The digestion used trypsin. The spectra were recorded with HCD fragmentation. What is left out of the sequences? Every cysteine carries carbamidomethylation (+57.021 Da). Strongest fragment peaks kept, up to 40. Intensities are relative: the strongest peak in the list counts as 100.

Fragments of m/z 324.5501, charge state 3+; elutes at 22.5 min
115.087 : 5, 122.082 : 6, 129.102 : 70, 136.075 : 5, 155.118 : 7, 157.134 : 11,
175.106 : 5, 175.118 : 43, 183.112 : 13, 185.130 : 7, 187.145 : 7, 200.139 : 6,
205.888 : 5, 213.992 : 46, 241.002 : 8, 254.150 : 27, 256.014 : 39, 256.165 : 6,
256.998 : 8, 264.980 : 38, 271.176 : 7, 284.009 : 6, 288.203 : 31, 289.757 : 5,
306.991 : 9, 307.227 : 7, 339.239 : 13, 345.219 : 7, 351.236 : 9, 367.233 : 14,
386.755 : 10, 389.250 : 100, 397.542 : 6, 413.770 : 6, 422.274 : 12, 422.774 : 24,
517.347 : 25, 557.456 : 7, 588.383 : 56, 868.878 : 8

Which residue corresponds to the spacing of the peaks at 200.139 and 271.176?
The peaks are 71.037 apart, matching alanine (A) with residue mass 71.037.

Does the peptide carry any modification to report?
No, none to report.

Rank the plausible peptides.
1. KAAIAKTIR (confidence 99%)

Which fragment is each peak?
157.134: int(AI-CO), 175.118: y1, 183.112: b2-NH3, 185.130: int(AI), 200.139: b2, 254.150: b3-NH3, 256.165: int(AAI), 271.176: b3, 288.203: y2, 351.236: y6²⁺, 367.233: b4-NH3, 386.755: y7²⁺, 389.250: y3, 422.274: y8²⁺, 517.347: y4, 588.383: y5

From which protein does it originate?
Putative nucleotidyltransferase MAB21L1 (MAB21L1, Q13394), residues 24 to 32; the same sequence is also encoded elsewhere (other genes: 1).

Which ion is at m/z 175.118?
mz=175.118; ion=y1; description=the last residue (R), charge 1+